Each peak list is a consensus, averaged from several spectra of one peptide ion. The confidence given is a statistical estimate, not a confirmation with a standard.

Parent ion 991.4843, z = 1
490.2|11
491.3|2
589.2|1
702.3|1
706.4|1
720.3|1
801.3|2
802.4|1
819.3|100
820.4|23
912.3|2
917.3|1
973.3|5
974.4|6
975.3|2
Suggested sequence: GDISEFAPR
Probability correct: 98%
Lower-ranked matches: none
Modifications: none
Calculated monoisotopic mass: 990.4771 Da
Intensity explained: 88%
Backbone bonds with an ion: 2 of 8
Protein match: Polyribonucleotide nucleotidyltransferase (pnp, P05055)
Order not fixed by the main ion series: G1-D2, I3-E5, F6-R9
Matched peaks: y4 at 490.2 | y4 iso1 at 491.3 | y7 at 819.3 | y7 iso1 at 820.4 | p-H2O at 973.3

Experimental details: The sample was taken from Escherichia coli. Peptides were fragmented with CID. Fragment m/z values are accurate only to about 0.5.